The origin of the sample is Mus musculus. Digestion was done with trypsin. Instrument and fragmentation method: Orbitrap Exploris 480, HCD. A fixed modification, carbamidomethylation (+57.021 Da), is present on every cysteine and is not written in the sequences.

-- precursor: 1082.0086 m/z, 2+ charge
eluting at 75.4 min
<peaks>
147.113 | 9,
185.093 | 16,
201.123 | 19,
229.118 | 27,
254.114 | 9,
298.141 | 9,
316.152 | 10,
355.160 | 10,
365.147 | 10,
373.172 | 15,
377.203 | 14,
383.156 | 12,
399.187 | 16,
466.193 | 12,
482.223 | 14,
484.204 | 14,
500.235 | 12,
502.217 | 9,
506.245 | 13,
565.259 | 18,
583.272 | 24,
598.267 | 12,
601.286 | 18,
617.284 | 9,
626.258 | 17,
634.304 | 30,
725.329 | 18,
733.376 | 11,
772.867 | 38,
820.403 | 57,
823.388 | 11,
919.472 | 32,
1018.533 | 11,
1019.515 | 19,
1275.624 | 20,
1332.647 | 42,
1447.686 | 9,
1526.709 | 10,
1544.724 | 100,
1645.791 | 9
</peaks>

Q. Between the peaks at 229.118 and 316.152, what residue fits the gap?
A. Measured gap 87.034 versus residue mass 87.032: a match to serine (S).

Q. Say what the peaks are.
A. 147.113 = y1 +K; 377.203 = y3 +TE; 506.245 = y4 +E; 634.304 = y5 +Q; 733.376 = y6 +V; 820.403 = y7 +S; 919.472 = y8 +V; 1018.533 = y9 +V; 1275.624 = y11 +PC; 1332.647 = y12 +G; 1447.686 = y13 +D; 1544.724 = y14 +P; 772.867 = y14++; 1645.791 = y15 +T; 823.388 = y15++; 229.118 = b2 +VE; 316.152 = b3 +S; 617.284 = y5-NH3; 1526.709 = y14-H2O; 298.141 = b3-H2O; 399.187 = b4-H2O; 500.235 = b5-H2O; 601.286 = b6-H2O; 201.123 = a2; 626.258 = int. PDGPCV

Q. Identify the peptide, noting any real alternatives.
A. VESTTTPDGPCVVSVQETEK
Reliability: 99%